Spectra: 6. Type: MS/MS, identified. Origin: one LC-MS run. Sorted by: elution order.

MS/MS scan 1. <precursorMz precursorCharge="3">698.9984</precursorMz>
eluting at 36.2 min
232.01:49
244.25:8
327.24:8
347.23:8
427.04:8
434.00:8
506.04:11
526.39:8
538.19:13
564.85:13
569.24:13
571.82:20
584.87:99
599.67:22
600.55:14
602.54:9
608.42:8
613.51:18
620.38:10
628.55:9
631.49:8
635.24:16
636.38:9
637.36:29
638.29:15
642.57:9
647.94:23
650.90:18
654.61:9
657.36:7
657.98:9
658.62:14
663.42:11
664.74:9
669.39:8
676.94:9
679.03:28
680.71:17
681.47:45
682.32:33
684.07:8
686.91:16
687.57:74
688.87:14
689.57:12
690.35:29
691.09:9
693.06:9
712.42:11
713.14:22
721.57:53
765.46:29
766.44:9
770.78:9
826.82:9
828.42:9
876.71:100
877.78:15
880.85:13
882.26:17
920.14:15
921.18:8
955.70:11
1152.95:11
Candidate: QGASPNVQDTSGTSPVHDAAR, almost certain
Formula: C84H135N29O34; Monoisotopic mass: 2093.9726 Da; Share of listed intensity explained: 38%; Bond coverage: 11 of 20; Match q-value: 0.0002; Protein's organism: Homo sapiens
Explained peaks:
232.01:49 = n/a
244.25:8 = n/a
327.24:8 = b4-NH3
347.23:8 = n/a
427.04:8 = y8++
434.00:8 = n/a
506.04:11 = y10++
526.39:8 = n/a
538.19:13 = b6-NH3
564.85:13 = n/a
569.24:13 = y5
571.82:20 = b12++
584.87:99 = y17+++
599.67:22 = y12++
600.55:14 = n/a
602.54:9 = n/a
608.42:8 = n/a
613.51:18 = n/a
620.38:10 = n/a
628.55:9 = n/a
631.49:8 = n/a
635.24:16 = n/a
636.38:9 = n/a
637.36:29 = b7-NH3 or y19+++
638.29:15 = n/a
642.57:9 = n/a
647.94:23 = n/a
650.90:18 = n/a
654.61:9 = n/a
657.36:7 = n/a
657.98:9 = n/a
658.62:14 = n/a
663.42:11 = n/a
664.74:9 = n/a
669.39:8 = n/a
676.94:9 = n/a
679.03:28 = n/a
680.71:17 = n/a
681.47:45 = n/a
682.32:33 = n/a
684.07:8 = n/a
686.91:16 = n/a
687.57:74 = n/a
688.87:14 = n/a
689.57:12 = n/a
690.35:29 = n/a
691.09:9 = n/a
693.06:9 = precursor-H2O+++
712.42:11 = n/a
713.14:22 = n/a
721.57:53 = y14++
765.46:29 = y7
766.44:9 = y7 iso1
770.78:9 = y15++
826.82:9 = n/a
828.42:9 = n/a
876.71:100 = y17++
877.78:15 = n/a
880.85:13 = n/a
882.26:17 = n/a
920.14:15 = y18++
921.18:8 = n/a
955.70:11 = y19++
1152.95:11 = n/a

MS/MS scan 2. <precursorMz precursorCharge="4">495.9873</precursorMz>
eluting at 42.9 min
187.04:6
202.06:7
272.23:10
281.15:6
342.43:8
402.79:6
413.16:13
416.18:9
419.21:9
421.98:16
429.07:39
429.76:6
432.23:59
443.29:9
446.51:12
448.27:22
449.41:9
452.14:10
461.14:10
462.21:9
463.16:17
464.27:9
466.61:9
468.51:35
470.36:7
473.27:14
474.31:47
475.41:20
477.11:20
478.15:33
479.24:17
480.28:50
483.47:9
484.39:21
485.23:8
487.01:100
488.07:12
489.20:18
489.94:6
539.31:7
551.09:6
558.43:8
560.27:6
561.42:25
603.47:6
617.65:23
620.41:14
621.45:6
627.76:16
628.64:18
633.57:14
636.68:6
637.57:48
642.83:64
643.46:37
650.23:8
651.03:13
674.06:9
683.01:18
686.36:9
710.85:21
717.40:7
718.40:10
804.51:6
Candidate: RGQTC[Propionamide]VVHYTGM[Oxidation]LEDGK, almost certain
Formula: C82H133N25O28S2; Monoisotopic mass: 1979.9193 Da; Share of listed intensity explained: 23%; Bond coverage: 9 of 16; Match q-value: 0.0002; Protein's organism: Homo sapiens
Explained peaks:
187.04:6 = n/a
202.06:7 = n/a
272.23:10 = n/a
281.15:6 = n/a
342.43:8 = b3
402.79:6 = n/a
413.16:13 = n/a
416.18:9 = n/a
419.21:9 = n/a
421.98:16 = n/a
429.07:39 = n/a
429.76:6 = n/a
432.23:59 = n/a
443.29:9 = b4
446.51:12 = n/a
448.27:22 = y4
449.41:9 = y4 iso1
452.14:10 = n/a
461.14:10 = n/a
462.21:9 = n/a
463.16:17 = n/a
464.27:9 = n/a
466.61:9 = n/a
468.51:35 = n/a
470.36:7 = n/a
473.27:14 = n/a
474.31:47 = b12+++
475.41:20 = n/a
477.11:20 = b8++
478.15:33 = n/a
479.24:17 = n/a
480.28:50 = n/a
483.47:9 = n/a
484.39:21 = n/a
485.23:8 = n/a
487.01:100 = n/a
488.07:12 = n/a
489.20:18 = n/a
489.94:6 = n/a
539.31:7 = n/a
551.09:6 = n/a
558.43:8 = b9++
560.27:6 = n/a
561.42:25 = y5
603.47:6 = n/a
617.65:23 = n/a
620.41:14 = n/a
621.45:6 = n/a
627.76:16 = n/a
628.64:18 = b11-H2O++
633.57:14 = y11++
636.68:6 = n/a
637.57:48 = b11++
642.83:64 = n/a
643.46:37 = n/a
650.23:8 = n/a
651.03:13 = n/a
674.06:9 = n/a
683.01:18 = y12++
686.36:9 = n/a
710.85:21 = b12++
717.40:7 = n/a
718.40:10 = n/a
804.51:6 = n/a

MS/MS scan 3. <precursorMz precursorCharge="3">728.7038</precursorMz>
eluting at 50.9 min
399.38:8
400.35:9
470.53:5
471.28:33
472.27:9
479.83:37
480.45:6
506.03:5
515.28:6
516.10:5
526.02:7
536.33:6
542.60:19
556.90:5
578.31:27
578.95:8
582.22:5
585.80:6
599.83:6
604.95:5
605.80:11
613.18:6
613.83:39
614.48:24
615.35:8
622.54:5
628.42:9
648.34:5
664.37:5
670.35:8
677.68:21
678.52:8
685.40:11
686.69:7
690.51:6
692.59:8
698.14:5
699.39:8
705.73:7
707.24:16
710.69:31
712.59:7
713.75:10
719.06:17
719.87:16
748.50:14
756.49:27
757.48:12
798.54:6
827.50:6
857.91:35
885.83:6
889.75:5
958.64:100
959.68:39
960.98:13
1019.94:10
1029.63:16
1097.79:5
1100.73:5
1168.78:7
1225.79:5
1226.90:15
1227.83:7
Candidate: KAEAAPGPM[Oxidation]SQAAPLASDSLQK, highly likely
Formula: C92H154N26O33S; Monoisotopic mass: 2183.0892 Da; Share of listed intensity explained: 52%; Bond coverage: 7 of 21; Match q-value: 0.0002; Protein's organism: Homo sapiens
Explained peaks:
399.38:8 = n/a
400.35:9 = b4
470.53:5 = n/a
471.28:33 = b5
472.27:9 = b5 iso1
479.83:37 = y9++
480.45:6 = n/a
506.03:5 = n/a
515.28:6 = n/a
516.10:5 = n/a
526.02:7 = n/a
536.33:6 = n/a
542.60:19 = n/a
556.90:5 = n/a
578.31:27 = b12++
578.95:8 = n/a
582.22:5 = n/a
585.80:6 = n/a
599.83:6 = n/a
604.95:5 = n/a
605.80:11 = n/a
613.18:6 = n/a
613.83:39 = b13++
614.48:24 = n/a
615.35:8 = n/a
622.54:5 = n/a
628.42:9 = n/a
648.34:5 = n/a
664.37:5 = n/a
670.35:8 = n/a
677.68:21 = y6
678.52:8 = y6 iso1
685.40:11 = n/a
686.69:7 = n/a
690.51:6 = n/a
692.59:8 = n/a
698.14:5 = n/a
699.39:8 = n/a
705.73:7 = n/a
707.24:16 = n/a
710.69:31 = n/a
712.59:7 = n/a
713.75:10 = n/a
719.06:17 = b15++
719.87:16 = n/a
748.50:14 = y7
756.49:27 = n/a
757.48:12 = n/a
798.54:6 = n/a
827.50:6 = n/a
857.91:35 = y17++
885.83:6 = n/a
889.75:5 = n/a
958.64:100 = y9
959.68:39 = y9 iso1
960.98:13 = n/a
1019.94:10 = b21++ or y21-H2O++
1029.63:16 = y10
1097.79:5 = n/a
1100.73:5 = y11
1168.78:7 = n/a
1225.79:5 = n/a
1226.90:15 = b13
1227.83:7 = b13 iso1

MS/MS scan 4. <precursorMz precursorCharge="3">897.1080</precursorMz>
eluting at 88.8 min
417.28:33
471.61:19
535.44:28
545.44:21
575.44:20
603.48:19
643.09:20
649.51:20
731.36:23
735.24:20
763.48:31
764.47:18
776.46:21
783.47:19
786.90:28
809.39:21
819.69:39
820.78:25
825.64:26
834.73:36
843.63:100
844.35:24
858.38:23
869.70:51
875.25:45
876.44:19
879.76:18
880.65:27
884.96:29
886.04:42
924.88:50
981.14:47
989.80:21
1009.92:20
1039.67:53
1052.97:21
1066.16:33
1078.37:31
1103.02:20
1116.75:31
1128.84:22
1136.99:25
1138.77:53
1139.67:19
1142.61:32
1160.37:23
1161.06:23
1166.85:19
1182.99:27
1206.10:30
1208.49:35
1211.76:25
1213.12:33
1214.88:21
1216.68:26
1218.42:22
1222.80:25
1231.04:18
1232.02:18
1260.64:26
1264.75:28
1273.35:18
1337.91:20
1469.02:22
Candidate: LTSDPTDIPVVC[Propionamide]LESDNGNIM[Oxidation]IQK, highly likely
Formula: C113H189N29O42S2; Monoisotopic mass: 2688.2986 Da; Share of listed intensity explained: 28%; Bond coverage: 8 of 23; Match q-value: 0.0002; Protein's organism: Homo sapiens
Explained peaks:
417.28:33 = b4
471.61:19 = n/a
535.44:28 = y4
545.44:21 = n/a
575.44:20 = n/a
603.48:19 = n/a
643.09:20 = n/a
649.51:20 = n/a
731.36:23 = n/a
735.24:20 = n/a
763.48:31 = n/a
764.47:18 = n/a
776.46:21 = y13++
783.47:19 = n/a
786.90:28 = n/a
809.39:21 = n/a
819.69:39 = y7
820.78:25 = y7 iso1
825.64:26 = n/a
834.73:36 = n/a
843.63:100 = b8
844.35:24 = n/a
858.38:23 = n/a
869.70:51 = n/a
875.25:45 = n/a
876.44:19 = n/a
879.76:18 = n/a
880.65:27 = n/a
884.96:29 = n/a
886.04:42 = n/a
924.88:50 = n/a
981.14:47 = n/a
989.80:21 = n/a
1009.92:20 = n/a
1039.67:53 = b10
1052.97:21 = n/a
1066.16:33 = n/a
1078.37:31 = b20++
1103.02:20 = n/a
1116.75:31 = n/a
1128.84:22 = n/a
1136.99:25 = n/a
1138.77:53 = b11
1139.67:19 = b11 iso1
1142.61:32 = b21-H2O++
1160.37:23 = n/a
1161.06:23 = n/a
1166.85:19 = n/a
1182.99:27 = n/a
1206.10:30 = n/a
1208.49:35 = b22++
1211.76:25 = n/a
1213.12:33 = n/a
1214.88:21 = n/a
1216.68:26 = n/a
1218.42:22 = n/a
1222.80:25 = n/a
1231.04:18 = n/a
1232.02:18 = n/a
1260.64:26 = n/a
1264.75:28 = y11
1273.35:18 = n/a
1337.91:20 = n/a
1469.02:22 = n/a

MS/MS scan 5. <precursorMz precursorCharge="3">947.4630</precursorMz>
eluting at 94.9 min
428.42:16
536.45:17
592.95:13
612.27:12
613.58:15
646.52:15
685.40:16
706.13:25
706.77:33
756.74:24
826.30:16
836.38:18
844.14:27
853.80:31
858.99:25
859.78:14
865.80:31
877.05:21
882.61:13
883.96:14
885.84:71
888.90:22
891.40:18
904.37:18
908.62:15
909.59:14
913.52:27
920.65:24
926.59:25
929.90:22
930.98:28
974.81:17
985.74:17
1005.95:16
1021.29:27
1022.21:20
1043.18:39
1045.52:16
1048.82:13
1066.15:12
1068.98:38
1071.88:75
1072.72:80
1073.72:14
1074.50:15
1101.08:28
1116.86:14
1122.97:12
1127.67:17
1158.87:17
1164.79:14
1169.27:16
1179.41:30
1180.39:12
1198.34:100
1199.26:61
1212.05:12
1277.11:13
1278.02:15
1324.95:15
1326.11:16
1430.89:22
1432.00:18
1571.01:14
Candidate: ASSTVPVSAAGSANETPEIPDNVGDWLR, highly likely
Formula: C121H190N34O45; Monoisotopic mass: 2839.3624 Da; Share of listed intensity explained: 34%; Bond coverage: 11 of 27; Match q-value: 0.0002; Protein's organism: Homo sapiens
Explained peaks:
428.42:16 = b5-H2O
536.45:17 = y9++
592.95:13 = n/a
612.27:12 = n/a
613.58:15 = n/a
646.52:15 = y5
685.40:16 = n/a
706.13:25 = y12++
706.77:33 = n/a
756.74:24 = y13++
826.30:16 = n/a
836.38:18 = n/a
844.14:27 = n/a
853.80:31 = n/a
858.99:25 = n/a
859.78:14 = n/a
865.80:31 = n/a
877.05:21 = n/a
882.61:13 = n/a
883.96:14 = n/a
885.84:71 = b19++
888.90:22 = n/a
891.40:18 = n/a
904.37:18 = n/a
908.62:15 = n/a
909.59:14 = n/a
913.52:27 = y16++
920.65:24 = n/a
926.59:25 = n/a
929.90:22 = n/a
930.98:28 = n/a
974.81:17 = y8
985.74:17 = y18++
1005.95:16 = n/a
1021.29:27 = y19++
1022.21:20 = n/a
1043.18:39 = n/a
1045.52:16 = n/a
1048.82:13 = b22++
1066.15:12 = n/a
1068.98:38 = n/a
1071.88:75 = y9
1072.72:80 = n/a
1073.72:14 = n/a
1074.50:15 = n/a
1101.08:28 = n/a
1116.86:14 = n/a
1122.97:12 = n/a
1127.67:17 = n/a
1158.87:17 = n/a
1164.79:14 = n/a
1169.27:16 = n/a
1179.41:30 = n/a
1180.39:12 = n/a
1198.34:100 = y23++
1199.26:61 = n/a
1212.05:12 = n/a
1277.11:13 = b26++
1278.02:15 = n/a
1324.95:15 = b27-H2O++
1326.11:16 = n/a
1430.89:22 = b16
1432.00:18 = b16 iso1
1571.01:14 = n/a

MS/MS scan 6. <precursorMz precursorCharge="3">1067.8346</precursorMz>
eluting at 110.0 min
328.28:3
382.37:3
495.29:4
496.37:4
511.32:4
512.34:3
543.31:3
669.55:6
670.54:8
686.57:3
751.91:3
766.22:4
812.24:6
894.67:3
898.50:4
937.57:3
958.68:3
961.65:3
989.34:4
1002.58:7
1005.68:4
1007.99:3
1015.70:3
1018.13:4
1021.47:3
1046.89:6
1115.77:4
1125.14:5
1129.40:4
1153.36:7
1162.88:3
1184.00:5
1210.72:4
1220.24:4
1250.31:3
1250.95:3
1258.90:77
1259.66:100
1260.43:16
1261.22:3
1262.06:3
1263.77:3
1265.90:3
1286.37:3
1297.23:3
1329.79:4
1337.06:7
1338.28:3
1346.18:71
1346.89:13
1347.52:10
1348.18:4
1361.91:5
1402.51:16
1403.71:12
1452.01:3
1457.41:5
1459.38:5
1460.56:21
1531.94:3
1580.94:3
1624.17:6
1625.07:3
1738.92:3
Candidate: AAAANLC[Propionamide]PGDVILAIDGFGTESMTHADAQDR, highly likely
Formula: C134H213N39O48S2; Monoisotopic mass: 3200.4867 Da; Share of listed intensity explained: 20%; Bond coverage: 5 of 30; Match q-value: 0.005; Protein's organism: Homo sapiens
Explained peaks:
328.28:3 = n/a
382.37:3 = n/a
495.29:4 = n/a
496.37:4 = n/a
511.32:4 = n/a
512.34:3 = n/a
543.31:3 = n/a
669.55:6 = n/a
670.54:8 = n/a
686.57:3 = n/a
751.91:3 = n/a
766.22:4 = b8-NH3
812.24:6 = n/a
894.67:3 = n/a
898.50:4 = n/a
937.57:3 = n/a
958.68:3 = n/a
961.65:3 = y18++
989.34:4 = n/a
1002.58:7 = n/a
1005.68:4 = n/a
1007.99:3 = n/a
1015.70:3 = n/a
1018.13:4 = y19++
1021.47:3 = n/a
1046.89:6 = n/a
1115.77:4 = n/a
1125.14:5 = n/a
1129.40:4 = n/a
1153.36:7 = n/a
1162.88:3 = n/a
1184.00:5 = n/a
1210.72:4 = n/a
1220.24:4 = n/a
1250.31:3 = n/a
1250.95:3 = n/a
1258.90:77 = y24++
1259.66:100 = n/a
1260.43:16 = n/a
1261.22:3 = n/a
1262.06:3 = n/a
1263.77:3 = n/a
1265.90:3 = n/a
1286.37:3 = n/a
1297.23:3 = n/a
1329.79:4 = n/a
1337.06:7 = n/a
1338.28:3 = n/a
1346.18:71 = n/a
1346.89:13 = n/a
1347.52:10 = n/a
1348.18:4 = n/a
1361.91:5 = n/a
1402.51:16 = y26++
1403.71:12 = n/a
1452.01:3 = n/a
1457.41:5 = n/a
1459.38:5 = y27++
1460.56:21 = n/a
1531.94:3 = n/a
1580.94:3 = n/a
1624.17:6 = n/a
1625.07:3 = n/a
1738.92:3 = n/a

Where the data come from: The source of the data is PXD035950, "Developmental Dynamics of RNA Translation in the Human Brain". This sample is of Homo sapiens origin. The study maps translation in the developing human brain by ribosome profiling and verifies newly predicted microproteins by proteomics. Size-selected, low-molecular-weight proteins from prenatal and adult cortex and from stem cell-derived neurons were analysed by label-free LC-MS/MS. Experimental condition: material: neurons. Digestion protease: trypsin. For these measurements the instrument was LTQ Orbitrap Velos and fragmentation was done by CID. Fragments were measured at unit resolution, so match them within 0.5 m/z.